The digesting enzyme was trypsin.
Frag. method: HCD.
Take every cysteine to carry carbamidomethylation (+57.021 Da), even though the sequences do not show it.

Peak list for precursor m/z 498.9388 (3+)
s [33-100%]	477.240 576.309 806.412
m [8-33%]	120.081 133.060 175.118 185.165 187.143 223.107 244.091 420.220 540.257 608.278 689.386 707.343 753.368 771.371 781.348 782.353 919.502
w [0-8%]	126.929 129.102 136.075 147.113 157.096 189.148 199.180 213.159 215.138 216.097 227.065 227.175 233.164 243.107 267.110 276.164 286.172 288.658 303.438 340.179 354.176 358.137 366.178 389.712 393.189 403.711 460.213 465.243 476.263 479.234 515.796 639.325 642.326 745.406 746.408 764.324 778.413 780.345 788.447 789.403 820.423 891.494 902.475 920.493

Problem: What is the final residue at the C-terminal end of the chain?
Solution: Arginine (R)

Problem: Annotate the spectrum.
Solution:
m/z 175.12: y1 +R
m/z 276.16: y2 +T
m/z 420.22: y4 +GS
m/z 477.24: y5 +G
m/z 576.31: y6 +V
m/z 288.66: y6^2
m/z 689.39: y7 +L
m/z 788.45: y8 +V
m/z 243.11: b2 +NQ
m/z 479.23: b4 +VH
m/z 608.28: b5 +E
m/z 707.34: b6 +V
m/z 354.18: b6^2
m/z 806.41: b7 +V
m/z 403.71: b7^2
m/z 919.50: b8 +L
m/z 460.21: y5-NH3
m/z 902.48: b8-NH3
m/z 778.41: a7
m/z 129.10: internal VG-CO
m/z 157.10: internal VG
m/z 185.17: internal VL-CO
m/z 213.16: internal VL
m/z 267.11: internal HE
m/z 366.18: internal VHE
m/z 465.24: internal VHEV

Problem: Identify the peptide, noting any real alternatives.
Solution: NQVHEVVLVGGSTR (confident, 99%)

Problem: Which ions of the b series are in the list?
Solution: b2, b4, b5, b6, b7 and b8.

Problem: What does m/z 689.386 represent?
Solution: mz=689.386; ion=y7; description=the last 7 residues (LVGGSTR), charge 1+

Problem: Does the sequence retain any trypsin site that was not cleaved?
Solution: Missed cleavages: none.

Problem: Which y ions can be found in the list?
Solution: y1, y2, y4, y5, y6, y7 and y8.